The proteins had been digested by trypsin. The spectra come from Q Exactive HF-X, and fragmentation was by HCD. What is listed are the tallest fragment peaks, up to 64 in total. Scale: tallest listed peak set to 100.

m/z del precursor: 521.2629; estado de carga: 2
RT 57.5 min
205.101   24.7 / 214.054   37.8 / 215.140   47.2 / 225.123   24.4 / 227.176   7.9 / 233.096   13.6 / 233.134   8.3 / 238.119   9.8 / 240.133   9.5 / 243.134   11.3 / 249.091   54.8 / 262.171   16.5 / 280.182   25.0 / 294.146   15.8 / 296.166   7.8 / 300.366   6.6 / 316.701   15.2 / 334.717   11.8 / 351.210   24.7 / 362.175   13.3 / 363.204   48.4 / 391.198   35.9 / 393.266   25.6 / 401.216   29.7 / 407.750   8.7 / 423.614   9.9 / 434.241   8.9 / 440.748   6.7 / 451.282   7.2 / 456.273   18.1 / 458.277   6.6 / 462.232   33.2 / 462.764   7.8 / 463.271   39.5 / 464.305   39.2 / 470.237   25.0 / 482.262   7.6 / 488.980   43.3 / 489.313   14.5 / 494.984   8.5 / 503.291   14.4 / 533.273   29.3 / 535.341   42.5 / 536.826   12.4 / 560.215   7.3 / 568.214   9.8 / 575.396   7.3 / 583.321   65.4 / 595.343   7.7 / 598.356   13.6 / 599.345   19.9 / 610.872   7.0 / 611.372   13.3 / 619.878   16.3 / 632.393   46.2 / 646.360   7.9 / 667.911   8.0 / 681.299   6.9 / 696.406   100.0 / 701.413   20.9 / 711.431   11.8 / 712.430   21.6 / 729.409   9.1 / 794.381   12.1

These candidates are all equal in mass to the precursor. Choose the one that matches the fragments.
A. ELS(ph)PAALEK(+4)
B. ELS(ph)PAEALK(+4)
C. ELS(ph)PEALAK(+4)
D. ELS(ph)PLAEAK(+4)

Answer: A

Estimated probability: 0.99
Assigned peaks: [(215.140, "a2"), (225.123, "b2-18"), (240.133, "internal PAA"), (243.134, "b2"), (262.171, "y2-18"), (280.182, "y2"), (316.701, "y6^2"), (351.210, "y7-98^2"), (391.198, "y7-18^2"), (393.266, "y3"), (407.750, "y8-98^2"), (464.305, "y4"), (482.262, "internal PAALE"), (535.341, "y5"), (560.215, "b5-18"), (632.393, "y6"), (701.413, "y7-98")]